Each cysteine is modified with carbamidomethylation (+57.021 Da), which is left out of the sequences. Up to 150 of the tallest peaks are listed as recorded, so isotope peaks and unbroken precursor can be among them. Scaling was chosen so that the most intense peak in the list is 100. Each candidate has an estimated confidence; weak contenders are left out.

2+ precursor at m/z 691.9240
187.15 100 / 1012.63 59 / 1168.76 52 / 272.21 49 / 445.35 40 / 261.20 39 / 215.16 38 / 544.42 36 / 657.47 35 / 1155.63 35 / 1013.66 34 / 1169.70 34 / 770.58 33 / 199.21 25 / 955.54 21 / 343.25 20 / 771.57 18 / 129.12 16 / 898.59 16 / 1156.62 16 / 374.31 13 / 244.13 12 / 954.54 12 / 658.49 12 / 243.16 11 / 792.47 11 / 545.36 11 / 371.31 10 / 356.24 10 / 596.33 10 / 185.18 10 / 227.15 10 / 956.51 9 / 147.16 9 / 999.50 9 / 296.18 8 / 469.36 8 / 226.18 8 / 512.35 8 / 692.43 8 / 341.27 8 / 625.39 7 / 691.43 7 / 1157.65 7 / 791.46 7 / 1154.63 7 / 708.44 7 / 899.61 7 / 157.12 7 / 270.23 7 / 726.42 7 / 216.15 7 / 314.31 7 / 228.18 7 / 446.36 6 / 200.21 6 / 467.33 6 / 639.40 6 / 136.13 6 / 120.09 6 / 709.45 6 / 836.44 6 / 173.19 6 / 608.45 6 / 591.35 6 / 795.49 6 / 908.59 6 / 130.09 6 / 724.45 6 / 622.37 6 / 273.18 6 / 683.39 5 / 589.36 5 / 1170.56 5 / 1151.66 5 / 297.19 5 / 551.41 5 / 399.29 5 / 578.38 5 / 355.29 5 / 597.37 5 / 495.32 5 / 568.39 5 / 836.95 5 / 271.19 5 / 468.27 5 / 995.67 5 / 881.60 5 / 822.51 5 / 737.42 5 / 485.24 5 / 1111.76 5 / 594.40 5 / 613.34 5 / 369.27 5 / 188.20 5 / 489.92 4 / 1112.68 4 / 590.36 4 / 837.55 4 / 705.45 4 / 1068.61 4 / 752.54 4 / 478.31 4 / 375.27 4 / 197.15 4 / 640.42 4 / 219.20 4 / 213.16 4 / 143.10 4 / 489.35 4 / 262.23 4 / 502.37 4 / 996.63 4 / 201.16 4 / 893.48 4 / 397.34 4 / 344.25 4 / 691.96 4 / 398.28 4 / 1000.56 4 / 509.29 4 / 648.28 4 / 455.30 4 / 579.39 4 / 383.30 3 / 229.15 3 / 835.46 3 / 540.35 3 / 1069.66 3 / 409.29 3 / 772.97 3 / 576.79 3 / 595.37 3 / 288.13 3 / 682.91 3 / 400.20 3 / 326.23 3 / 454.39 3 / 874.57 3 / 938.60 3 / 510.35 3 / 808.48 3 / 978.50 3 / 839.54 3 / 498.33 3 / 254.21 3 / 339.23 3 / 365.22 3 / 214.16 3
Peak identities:
147.16 → y1
261.20 → y2
374.31 → y3
445.35 → y4
544.42 → y5
657.47 → y6
770.58 → y7
898.59 → y8
1012.63 → y9
1111.76 → y10
1168.76 → y11
215.16 → b2
272.21 → b3
371.31 → b4
485.24 → b5
613.34 → b6
726.42 → b7
839.54 → b8
938.60 → b9
129.12 → y1-H2O
243.16 → y2-H2O
356.24 → y3-H2O
881.60 → y8-NH3
995.67 → y9-NH3
197.15 → b2-H2O
254.21 → b3-H2O
467.33 → b5-H2O
596.33 → b6-NH3
708.44 → b7-H2O
822.51 → b8-NH3
187.15 → a2
343.25 → a4
244.13 → a3 or y2-NH3
375.27 → y3 iso1
446.36 → y4 iso1
545.36 → y5 iso1
597.37 → b6-NH3 iso1
658.49 → y6 iso1
771.57 → y7 iso1
899.61 → y8 iso1
1013.66 → y9 iso1
1169.70 → y11 iso1
Plausible peptides: {"TLGVNQLIVAINK": "very strong, 99%"}
Mods: none
Theoretical neutral mass: 1381.8293 Da
Explained intensity: 56%
Order taken from the database: T1-L2

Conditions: Sample source (organism): Nitrosopumilus maritimus SCM1. Sample conditions: strain: SCM1; material: whole cells; medium: trace metal clean medium with 1 mM ammonia. The peptides result from digestion with trypsin. Run on Orbitrap Fusion. Expect fragment mass errors of up to 0.5 m/z.